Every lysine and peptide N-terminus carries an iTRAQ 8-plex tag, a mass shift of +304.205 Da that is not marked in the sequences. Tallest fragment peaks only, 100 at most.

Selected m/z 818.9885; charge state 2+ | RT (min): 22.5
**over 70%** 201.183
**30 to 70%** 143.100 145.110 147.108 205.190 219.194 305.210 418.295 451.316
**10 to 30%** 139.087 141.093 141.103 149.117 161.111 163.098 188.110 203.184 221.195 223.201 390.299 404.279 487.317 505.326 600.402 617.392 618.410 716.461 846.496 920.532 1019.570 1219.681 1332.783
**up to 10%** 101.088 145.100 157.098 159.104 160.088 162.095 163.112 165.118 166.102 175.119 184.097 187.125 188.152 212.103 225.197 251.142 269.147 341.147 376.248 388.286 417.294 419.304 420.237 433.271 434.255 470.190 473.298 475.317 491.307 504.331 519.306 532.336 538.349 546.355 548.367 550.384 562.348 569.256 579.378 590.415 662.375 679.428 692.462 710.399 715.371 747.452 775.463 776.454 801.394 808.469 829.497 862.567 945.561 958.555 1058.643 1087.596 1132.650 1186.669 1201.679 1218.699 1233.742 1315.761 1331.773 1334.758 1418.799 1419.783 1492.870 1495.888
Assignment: ISLPNEEVK
Certainty: 0.99
Modified residues: only the fixed ones
Molecular formula: C59[13C]14H125N17[15N]2O22
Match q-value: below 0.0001
Measured neutral mass: 1635.962 Da
Ion assignments:
418.30 → b1
451.32 → y1
305.21 → whole tag
1019.57 → y6
505.33 → b2
618.41 → b3
600.40 → b3-H2O
487.32 → b2-H2O
1219.68 → y8
390.30 → a1
550.38 → y2
590.42 → a3
1186.67 → b8
470.19 → PNEE internal
958.56 → b6
341.15 → PNE internal
1087.60 → b7
569.26 → PNEEV internal
1201.68 → y8-H2O
679.43 → y3
808.47 → y4
829.50 → b5
1132.65 → y7

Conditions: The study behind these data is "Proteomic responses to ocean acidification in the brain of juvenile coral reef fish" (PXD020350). Taxon: Acanthochromis polyacanthus. Sample conditions: material: whole brain; time: juvenile, 5 weeks old; extract: protein, tryptic peptides, SCX fractionated; mixed channels: control and elevated CO2 (short-term, long-term, inter-generational) for sensitive and tolerant parental phenotypes. Proteins were cut into peptides with trypsin. Spectra from Q Exactive HF.